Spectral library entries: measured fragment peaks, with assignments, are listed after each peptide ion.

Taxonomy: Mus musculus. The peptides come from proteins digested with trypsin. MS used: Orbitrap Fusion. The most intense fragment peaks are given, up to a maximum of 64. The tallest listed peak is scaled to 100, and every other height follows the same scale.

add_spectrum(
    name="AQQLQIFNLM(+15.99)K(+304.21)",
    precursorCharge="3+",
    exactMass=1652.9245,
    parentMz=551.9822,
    msms=[(112.076, 6), (120.081, 39, "imm F"), (138.092, 8), (164.108, 11), (166.050, 6), (169.100, 6), (180.102, 11), (183.077, 17, "b2-NH3"), (195.115, 11), (197.129, 10), (200.103, 27, "b2"), (214.156, 14), (224.634, 8), (233.166, 7), (233.181, 9), (237.642, 10), (242.151, 29), (255.161, 7), (262.120, 15), (267.684, 10), (270.166, 16), (271.156, 16), (275.158, 7), (283.174, 40), (284.164, 36), (287.668, 11), (291.170, 7, "y2-NH3 2+"), (296.182, 18), (297.172, 22), (305.216, 16, "cleaved tag"), (309.189, 17), (311.136, 7, "b3-NH3"), (325.701, 6), (328.163, 19, "b3"), (330.181, 8), (338.709, 16), (339.698, 23), (343.203, 7), (343.700, 10), (345.182, 8), (351.716, 100), (352.706, 46), (353.184, 22), (356.225, 8, "y3 2+"), (370.210, 21, "internal-QQL"), (371.198, 7), (388.290, 16), (394.242, 11), (395.233, 7), (407.256, 6), (430.234, 7), (441.246, 13, "b4"), (451.322, 54, "y1"), (507.334, 6), (534.359, 32, "y2-CH4SO"), (535.538, 7), (542.830, 7), (598.357, 22, "y2"), (647.444, 9, "y3-CH4SO"), (714.444, 7), (762.446, 8), (932.555, 9), (972.558, 7, "y5"), (1546.315, 7)]
)
Confidence: very high

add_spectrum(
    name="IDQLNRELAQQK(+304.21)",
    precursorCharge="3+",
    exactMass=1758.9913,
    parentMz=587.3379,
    msms=[(113.218, 10), (140.706, 11), (142.102, 15), (143.356, 12), (143.374, 13), (152.268, 18), (154.409, 14), (157.134, 18), (158.306, 15), (178.771, 15), (180.519, 17), (181.536, 41), (182.585, 13), (188.879, 13), (200.664, 15), (201.124, 24, "a2"), (222.595, 19), (224.901, 15), (229.119, 38, "b2"), (235.712, 14), (244.093, 21), (269.284, 19), (275.625, 15), (292.255, 16), (324.145, 19), (331.065, 18), (333.210, 21), (343.454, 22), (345.218, 23), (402.938, 18), (451.321, 100, "y1"), (464.709, 18), (544.681, 18), (562.354, 36, "y2-NH3"), (578.375, 19), (579.381, 61, "y2"), (613.342, 20), (693.909, 20, "y9-NH3 2+"), (702.417, 20, "y9 2+"), (706.017, 18), (757.935, 18, "y10-NH3 2+"), (765.941, 20), (766.448, 23, "y10 2+"), (778.476, 21, "y4"), (823.964, 21, "y11 2+"), (842.489, 25), (869.450, 56, "b7"), (899.308, 18), (982.534, 20, "b8"), (1004.013, 21), (1025.575, 45), (1181.635, 24, "b10"), (1502.037, 20), (1584.526, 18), (1752.834, 23)]
)
Confidence: very high